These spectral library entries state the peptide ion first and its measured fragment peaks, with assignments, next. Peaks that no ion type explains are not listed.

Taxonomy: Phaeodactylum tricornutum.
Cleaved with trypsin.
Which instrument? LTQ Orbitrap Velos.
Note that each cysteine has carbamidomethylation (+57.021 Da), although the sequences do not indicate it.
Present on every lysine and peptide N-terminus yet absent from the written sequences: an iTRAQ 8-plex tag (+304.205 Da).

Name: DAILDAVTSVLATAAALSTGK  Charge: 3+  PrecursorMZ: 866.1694
315.166 7 int(ATAA)
451.314 24 y1
508.336 43 y2
604.355 14 b3
609.382 42 y3
678.396 7 y4-H2O
696.416 100 y4
717.443 10 b4
809.502 61 y5
814.461 50 b5-H2O
832.465 10 b5
880.538 47 y6
903.505 41 b6
951.571 54 y7
1002.570 31 b7
1022.618 23 y8
1103.623 15 b8
1123.652 22 y9
1172.640 33 b9-H2O
1190.655 15 b9
1194.691 13 y10
1271.705 23 b10-H2O
1289.731 12 b10
1402.810 8 b11
Chance of being right: 99%

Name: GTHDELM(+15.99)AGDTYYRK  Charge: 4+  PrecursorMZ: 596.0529
110.071 13 imm. H
136.076 7 imm. Y
300.672 16 b3++
305.209 18 cleaved tag
358.186 44 b4++
422.707 67 b5++
445.268 5 b2-H2O
451.314 13 y1
463.278 11 b2
479.249 32 b6++
517.800 34 y5++
552.767 19 b7++
575.313 6 y6++
580.055 100 prec-CH4SO++++
580.306 91 prec-CH4SO++++ 13C
591.553 25 prec-H2O++++
591.804 32 prec-H2O++++ 13C
603.824 19 y7++
639.341 44 y8++
674.309 9 b10++
680.860 30 y9-CH4SO++
712.859 32 y9++
737.402 13 y10-CH4SO++
769.400 20 y10++
801.922 7 y11-CH4SO++
833.925 12 y11++
844.402 6 b5
859.435 6 y12-CH4SO++
891.436 16 y12++
Chance of being right: 99%